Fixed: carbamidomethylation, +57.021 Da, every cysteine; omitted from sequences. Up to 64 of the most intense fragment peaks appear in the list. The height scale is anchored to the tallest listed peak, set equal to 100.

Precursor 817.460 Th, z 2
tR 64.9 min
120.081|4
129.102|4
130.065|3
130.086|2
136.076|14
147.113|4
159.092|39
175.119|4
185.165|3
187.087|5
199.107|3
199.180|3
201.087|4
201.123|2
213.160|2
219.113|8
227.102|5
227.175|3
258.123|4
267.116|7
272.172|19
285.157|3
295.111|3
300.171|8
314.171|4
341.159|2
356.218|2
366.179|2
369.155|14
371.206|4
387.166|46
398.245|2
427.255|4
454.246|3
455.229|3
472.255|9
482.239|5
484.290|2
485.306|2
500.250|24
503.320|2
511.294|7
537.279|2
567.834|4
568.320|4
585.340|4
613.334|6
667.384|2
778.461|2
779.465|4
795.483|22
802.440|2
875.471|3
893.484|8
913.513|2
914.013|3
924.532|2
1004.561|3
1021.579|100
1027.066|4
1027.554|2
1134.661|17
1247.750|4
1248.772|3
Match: EAWLLPEPGRPLQK - confident, 99%
Modifications: none
Formula: C76H120N20O20
Matched intensity: 73%
Bonds covered: 8 of 13
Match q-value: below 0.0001
Protein match: Lipoprotein (MXAN_1162, Q1DD51)
Residues: 1025-1038
Protein's organism: Myxococcus xanthus
Neutral mass: 1632.905 Da
Order not shown by the fragments: E1-A2, P8-R10, P11-Q13
Interpreted peaks: 1021.58 [y9+], 387.17 [b3+], 159.09 [imm(W)], 500.25 [b4+], 795.48 [y7+], 1134.66 [y10+], 369.16 [b3-H2O+], 472.26 [a4+], 300.17 [internal WL], 511.29 [y9++], 613.33 [b5+], 227.10 [internal PE], 482.24 [b4-H2O+], 258.12 [internal AW], 147.11 [y1+], 1247.75 [y11+], 371.21 [internal AWL], 585.34 [a5+], 129.10 [y1-H2O+], 567.83 [y10++], 201.09 [b2+], 199.11 [internal PE-CO], 1004.56 [y9-NH3+], 227.18 [internal LL], 199.18 [internal LL-CO], 398.25 [y7++], 924.53 [y8+], 778.46 [y7-NH3+], 130.09 [y1-NH3+], 484.29 [internal AWLL], 537.28 [internal PEPGR], 485.31 [y4+]

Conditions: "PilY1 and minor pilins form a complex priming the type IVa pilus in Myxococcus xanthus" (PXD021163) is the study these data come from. Organism of origin: Myxococcus xanthus DK 1622. Conditions of this sample: strain: DK1622 derivative. Digest: trypsin. Run on Q Exactive.